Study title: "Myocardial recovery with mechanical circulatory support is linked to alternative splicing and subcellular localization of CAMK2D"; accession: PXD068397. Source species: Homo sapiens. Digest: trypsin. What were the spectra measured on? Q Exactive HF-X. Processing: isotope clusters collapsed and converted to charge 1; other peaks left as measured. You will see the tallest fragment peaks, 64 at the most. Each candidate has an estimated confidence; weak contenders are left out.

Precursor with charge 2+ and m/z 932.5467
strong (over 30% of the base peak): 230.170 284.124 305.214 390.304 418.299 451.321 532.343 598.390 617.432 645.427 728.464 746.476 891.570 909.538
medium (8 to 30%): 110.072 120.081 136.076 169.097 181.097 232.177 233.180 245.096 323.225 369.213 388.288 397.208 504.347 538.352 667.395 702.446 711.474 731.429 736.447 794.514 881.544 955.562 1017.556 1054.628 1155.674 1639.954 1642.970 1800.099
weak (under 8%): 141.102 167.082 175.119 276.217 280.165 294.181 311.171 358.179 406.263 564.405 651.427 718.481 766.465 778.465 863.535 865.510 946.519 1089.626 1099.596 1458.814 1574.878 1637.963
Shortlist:
  [TMTpro]-LNITYPM[Oxidation]LFK[TMTpro], probability 0.99
Modifications: a TMTpro tag on the N-terminus, oxidation on M7 and a TMTpro tag on K10
Molecular formula: C76[13C]14H144N14[15N]4O21S
Calculated mass: 1863.0825 Da
Matched intensity: 67%
Protein: Ubiquitin recognition factor in ER-associated degradation protein 1 (UFD1, Q92890)
Residues: 59-68
Residues the ladder does not order: P6-M7
Ions assigned: y1 +K[TMTpro] = 451.321, y2 +F = 598.390, y3 +L = 711.474, y5 +PM[Oxidation] = 955.562, b1 +[TMTpro]-L = 418.299, b2 +N = 532.343, b3 +I = 645.427, b4 +T = 746.476, b5 +Y = 909.538, y4-CH4SO = 794.514, y5-CH4SO = 891.570, y6-CH4SO = 1054.628, y7-CH4SO = 1155.674, b4-H2O = 728.464, b7-CH4SO = 1089.626, a1 = 390.304, a2 = 504.347, a3 = 617.432, a4 = 718.481, a5 = 881.544, int. PM[Oxidation] = 245.096, int. PM[Oxidation]L = 358.179, imm(F) = 120.081, imm(Y) = 136.076, cleaved tag = 305.214